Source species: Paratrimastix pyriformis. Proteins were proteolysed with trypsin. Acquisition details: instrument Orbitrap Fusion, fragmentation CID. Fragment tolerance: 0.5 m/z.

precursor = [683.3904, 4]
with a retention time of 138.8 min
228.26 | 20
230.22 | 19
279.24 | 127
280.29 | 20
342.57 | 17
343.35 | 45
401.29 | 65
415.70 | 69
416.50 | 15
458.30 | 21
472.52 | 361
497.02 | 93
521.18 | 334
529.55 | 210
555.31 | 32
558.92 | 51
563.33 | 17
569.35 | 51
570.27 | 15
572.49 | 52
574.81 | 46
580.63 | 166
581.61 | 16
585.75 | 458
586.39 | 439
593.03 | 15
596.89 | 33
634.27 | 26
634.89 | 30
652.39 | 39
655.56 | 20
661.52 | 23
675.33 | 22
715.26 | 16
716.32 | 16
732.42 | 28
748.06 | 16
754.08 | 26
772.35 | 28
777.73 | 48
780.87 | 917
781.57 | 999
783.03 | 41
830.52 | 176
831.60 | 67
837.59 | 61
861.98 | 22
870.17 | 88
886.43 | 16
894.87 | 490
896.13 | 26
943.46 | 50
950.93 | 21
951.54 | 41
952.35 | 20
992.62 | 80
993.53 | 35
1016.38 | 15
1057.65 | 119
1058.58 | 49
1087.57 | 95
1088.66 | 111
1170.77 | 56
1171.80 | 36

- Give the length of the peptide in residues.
  It contains 19 residues.

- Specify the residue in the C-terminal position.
  Arginine, symbol R.

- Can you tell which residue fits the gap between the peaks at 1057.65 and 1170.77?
  The difference is 113.12, which corresponds to leucine or isoleucine (L/I), residue mass 113.08.

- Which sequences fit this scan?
  [TMT6plex]-IPDQFINIPNK[TMT6plex]PYFLAPER
Confidence in the match: 0.99
Competing matches: none

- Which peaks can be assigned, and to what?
  780.87 is y11++; 894.87 is y13++; 472.52 is y4 or b6++; 521.18 is y11+++; 529.55 is b7++; 830.52 is b5; 1057.65 is b7; 1088.66 is y16++; 497.02 is y8++; 870.17 is b11++; 992.62 is y8; 831.60 is b5 iso1; 401.29 is y3; 837.59 is y12++; 1170.77 is b8; 1058.58 is b7 iso1; 343.35 is b1; 1171.80 is b8 iso1; 993.53 is y8 iso1; 555.31 is b3

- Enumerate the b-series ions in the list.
  b1, b3, b5, b7, b8 and b11.

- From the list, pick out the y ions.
  y3, y8, y11, y12, y13 and y16.

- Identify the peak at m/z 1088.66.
  The ion y16++ gives the peak at m/z 1088.66; it corresponds to the last 16 residues (QFINIPNKPYFLAPER), charge 2+.

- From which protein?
  DUF1648 domain-containing protein (PAPYR_7322, A0ABQ8UGH6), residues 390 to 408.